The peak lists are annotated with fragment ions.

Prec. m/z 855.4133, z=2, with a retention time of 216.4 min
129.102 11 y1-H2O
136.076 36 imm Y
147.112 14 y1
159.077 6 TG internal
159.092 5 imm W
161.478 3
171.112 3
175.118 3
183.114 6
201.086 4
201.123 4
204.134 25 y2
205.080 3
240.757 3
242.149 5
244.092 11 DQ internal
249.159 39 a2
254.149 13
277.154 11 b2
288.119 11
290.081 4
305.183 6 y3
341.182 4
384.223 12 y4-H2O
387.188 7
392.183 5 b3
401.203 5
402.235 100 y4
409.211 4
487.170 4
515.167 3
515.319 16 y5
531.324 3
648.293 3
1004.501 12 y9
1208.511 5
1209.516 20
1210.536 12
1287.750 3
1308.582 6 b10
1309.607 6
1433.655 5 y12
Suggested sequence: YIDQWM[Oxidation]DQVLPTGK (very high)
Theoretical neutral mass: 1708.8131 Da
Bonds covered: 8 of 13
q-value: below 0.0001
Source protein: AB hydrolase-1 domain-containing protein (TRIADDRAFT_64295, B3S950)
Order taken from the database: Y1-I2, Q4-W5, M6-V9

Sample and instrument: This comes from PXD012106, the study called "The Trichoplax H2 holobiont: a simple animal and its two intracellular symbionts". The sample was obtained from Trichoplax sp. H2. Sample conditions: material: whole animals. The protein sample was treated with trypsin for digestion. Fragment spectra were generated by HCD and measured on Q Exactive.